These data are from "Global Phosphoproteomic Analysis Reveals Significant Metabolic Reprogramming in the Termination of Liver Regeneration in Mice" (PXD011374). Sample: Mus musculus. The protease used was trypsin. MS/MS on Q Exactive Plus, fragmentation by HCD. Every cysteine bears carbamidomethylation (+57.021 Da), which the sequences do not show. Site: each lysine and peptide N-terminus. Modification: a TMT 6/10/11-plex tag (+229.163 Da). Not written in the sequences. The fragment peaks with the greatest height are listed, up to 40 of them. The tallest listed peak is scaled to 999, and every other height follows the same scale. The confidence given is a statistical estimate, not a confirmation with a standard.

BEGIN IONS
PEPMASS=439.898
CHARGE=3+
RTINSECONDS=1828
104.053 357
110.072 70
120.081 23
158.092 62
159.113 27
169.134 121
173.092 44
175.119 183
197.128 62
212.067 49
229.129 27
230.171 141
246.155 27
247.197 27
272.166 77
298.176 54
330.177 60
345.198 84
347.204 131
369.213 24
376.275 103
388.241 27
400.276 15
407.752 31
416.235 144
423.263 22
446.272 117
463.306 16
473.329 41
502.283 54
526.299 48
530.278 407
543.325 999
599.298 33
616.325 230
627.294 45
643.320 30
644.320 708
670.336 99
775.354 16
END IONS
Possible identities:
  DANNMPVTAR [0.99]
PTMs: only the fixed ones; Molecular formula: C51[13C]4H93N16[15N]O18S; Matched intensity: 88%; Bond coverage: 9 of 9; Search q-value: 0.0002; Species: Mus musculus
Fragment assignments: 175.119 y_1, 246.155 y_2, 347.204 y_3, 446.272 y_4, 543.325 y_5, 272.166 y_5²⁺, 345.198 b_1, 416.235 b_2, 530.278 b_3, 644.320 b_4, 775.354 b_5, 158.092 y_1-NH3, 229.129 y_2-NH3, 330.177 y_3-NH3, 526.299 y_5-NH3, 627.294 b_4-NH3, 388.241 a_2, 502.283 a_3, 616.325 a_4, 169.134 internal PV-CO, 173.092 internal TA, 197.128 internal PV, 298.176 internal PVT, 369.213 internal PVTA, 104.053 imm. M, 230.171 tag ion